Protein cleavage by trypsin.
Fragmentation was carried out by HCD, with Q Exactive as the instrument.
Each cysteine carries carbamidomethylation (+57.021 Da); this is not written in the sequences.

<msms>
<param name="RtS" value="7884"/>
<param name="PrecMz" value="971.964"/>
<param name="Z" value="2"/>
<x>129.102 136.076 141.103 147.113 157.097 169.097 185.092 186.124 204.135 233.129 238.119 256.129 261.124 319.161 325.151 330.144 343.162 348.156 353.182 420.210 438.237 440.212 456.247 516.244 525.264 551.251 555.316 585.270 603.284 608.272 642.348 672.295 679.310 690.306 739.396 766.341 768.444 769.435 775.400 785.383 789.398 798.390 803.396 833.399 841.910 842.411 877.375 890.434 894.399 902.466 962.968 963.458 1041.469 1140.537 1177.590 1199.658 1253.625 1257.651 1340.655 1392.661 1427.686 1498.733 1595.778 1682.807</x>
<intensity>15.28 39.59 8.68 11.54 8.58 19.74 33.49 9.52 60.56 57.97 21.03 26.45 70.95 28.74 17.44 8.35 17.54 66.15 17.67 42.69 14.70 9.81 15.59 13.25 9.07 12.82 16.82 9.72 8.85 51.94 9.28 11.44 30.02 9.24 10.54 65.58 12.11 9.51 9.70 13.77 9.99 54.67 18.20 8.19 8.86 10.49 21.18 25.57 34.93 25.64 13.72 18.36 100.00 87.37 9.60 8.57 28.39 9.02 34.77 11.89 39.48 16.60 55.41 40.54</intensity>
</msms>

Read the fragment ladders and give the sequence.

Taking the precursor at m/z 971.964 with its charge of 2+, we get a neutral mass of 1941.913 Da.

y fragments, read from the C-terminus, starting with one water and one proton (19.018):
y1 147.113: +128.095 = K
y2 204.135: +57.022 = G
y3 319.161: +115.026 = perhaps D
y4 420.210: +101.049 = T
y5 551.251: +131.041 = M
y6 608.272: +57.021 = G
y7 679.310: +71.038 = A
y8 766.341: +87.031 = S
y9 894.399: +128.058 = Q
y10 1041.469: +147.070 = F
y11 1140.537: +99.068 = V
y12 1253.625: +113.088 = L/I
y13 1340.655: +87.030 = S
y14 1427.686: +87.031 = S
y15 1498.733: +71.047 = A
y16 1595.778: +97.045 = P
y17 1682.807: +87.029 = S
Beyond the last y ion, up to the whole peptide (MH+): 260.11 = a gap (could be L/I + M(+15.99), or P + Y, in either order)

b-ion series, N-terminus onward, starting at 1.007 (a proton):
b2 261.124: +260.117 = a gap (could be L/I + M(+15.99), or P + Y, in either order)
b3 348.156: +87.032 = S
b5 516.244: +168.088 = a gap (could be A + P, in either order)
b6 603.284: +87.040 = S
b7 690.306: +87.022 = S
b8 803.396: +113.090 = L/I
b9 902.466: +99.070 = V
b11 1177.590: +275.124 = a gap (could be F + Q, or K + M(+15.99), in either order)

Together the steps give [gap 260.117]SPASSLVFQSAGMT[gap 115.026]GK, with each open stretch written as its mass. L is written for L/I.

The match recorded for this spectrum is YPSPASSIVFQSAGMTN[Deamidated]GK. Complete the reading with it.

260.117: YP, 260.116 by calculation
115.026: N[Deamidated], 115.027 by calculation
Peptide mass: 1941.914 Da (calculated).

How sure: confident, 99%
Peak identities: 1041.469 is y10; 1140.537 is y11; 261.124 is b2; 348.156 is b3; 766.341 is y8; 204.135 is y2; 233.129 is a2; 1595.778 is y16; 798.390 is y16 2+; 608.272 is y6; 420.210 is y4; 1682.807 is y17; 136.076 is imm Y; 1427.686 is y14; 894.399 is y9; 1340.655 is y13; 185.092 is internal PS; 679.310 is y7; 319.161 is y3; 1253.625 is y12; 256.129 is internal SPA; 902.466 is b9; 890.434 is y18 2+; 877.375 is y9-NH3; 238.119 is internal SPA-H2O; 169.097 is internal PA; 963.458 is prec-NH3 2+; 803.396 is b8; 353.182 is internal PSPA; 343.162 is internal SPAS; 555.316 is internal PASSIV; 1498.733 is y15; 456.247 is internal PASSI; 129.102 is y1-H2O; 785.383 is b8-H2O; 962.968 is prec-H2O 2+; 516.244 is b5; 551.251 is y5; 147.113 is y1; 672.295 is b7-H2O; 842.411 is y17 2+ isotope; 440.212 is internal PSPAS; 585.270 is b6-H2O; 775.400 is a8; 1177.590 is b11; 186.124 is y2-H2O; 690.306 is b7; 841.910 is y17 2+; 603.284 is b6; 141.103 is internal PA-CO; 157.097 is internal PS-CO; 330.144 is b3-H2O; 833.399 is y17-NH3 2+